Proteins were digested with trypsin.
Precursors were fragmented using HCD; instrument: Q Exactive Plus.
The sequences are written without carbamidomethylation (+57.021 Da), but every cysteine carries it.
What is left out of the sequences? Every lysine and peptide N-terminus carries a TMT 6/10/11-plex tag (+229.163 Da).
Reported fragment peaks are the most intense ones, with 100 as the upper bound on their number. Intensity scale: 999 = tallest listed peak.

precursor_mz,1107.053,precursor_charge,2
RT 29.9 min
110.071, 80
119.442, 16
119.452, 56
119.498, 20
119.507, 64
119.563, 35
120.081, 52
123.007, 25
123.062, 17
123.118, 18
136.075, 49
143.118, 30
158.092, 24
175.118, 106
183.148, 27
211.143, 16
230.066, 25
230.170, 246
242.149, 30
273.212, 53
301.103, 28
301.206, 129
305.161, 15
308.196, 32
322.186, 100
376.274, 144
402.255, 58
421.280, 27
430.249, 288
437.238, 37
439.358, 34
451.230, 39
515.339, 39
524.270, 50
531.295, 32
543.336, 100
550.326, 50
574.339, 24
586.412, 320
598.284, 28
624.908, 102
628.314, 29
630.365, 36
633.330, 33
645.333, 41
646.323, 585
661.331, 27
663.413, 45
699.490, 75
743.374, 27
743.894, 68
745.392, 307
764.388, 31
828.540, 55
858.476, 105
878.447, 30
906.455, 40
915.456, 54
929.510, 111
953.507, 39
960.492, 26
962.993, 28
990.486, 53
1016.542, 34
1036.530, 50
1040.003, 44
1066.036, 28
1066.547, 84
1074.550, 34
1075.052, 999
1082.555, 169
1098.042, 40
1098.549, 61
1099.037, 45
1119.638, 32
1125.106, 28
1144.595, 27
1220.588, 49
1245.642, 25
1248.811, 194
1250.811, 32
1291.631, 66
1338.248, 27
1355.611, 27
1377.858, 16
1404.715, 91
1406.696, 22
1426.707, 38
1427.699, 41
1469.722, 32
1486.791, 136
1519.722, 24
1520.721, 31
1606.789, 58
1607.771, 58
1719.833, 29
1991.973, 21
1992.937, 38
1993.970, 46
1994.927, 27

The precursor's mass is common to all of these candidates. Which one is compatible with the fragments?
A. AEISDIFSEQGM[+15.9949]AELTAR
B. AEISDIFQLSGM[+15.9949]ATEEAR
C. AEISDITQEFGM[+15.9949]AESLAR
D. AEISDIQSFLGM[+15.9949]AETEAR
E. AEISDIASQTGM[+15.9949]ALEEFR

Answer: E, AEISDIASQTGM[+15.9949]ALEEFR.

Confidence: 99%
Matched peaks:
175.118 y1+ +R
322.186 y2+ +F
451.230 y3+ +E
764.388 y6+ +ALE
1355.611 y12+
301.206 b1+ +A
430.249 b2+ +E
543.336 b3+ +I
630.365 b4+ +S
745.392 b5+ +D
858.476 b6+ +I
929.510 b7+ +A
1016.542 b8+ +S
1144.595 b9+ +Q
1245.642 b10+ +T
158.092 y1-NH3+
305.161 y2-NH3+
1220.588 y11-CH4SO+
1291.631 y12-CH4SO+
1404.715 y13-CH4SO+
273.212 a1+
402.255 a2+
515.339 a3+
1075.052 precursor-CH4SO++
1098.042 precursor-H2O++
120.081 imm. F
230.170 tag ion
1098.549 precursor-H2O++ M+1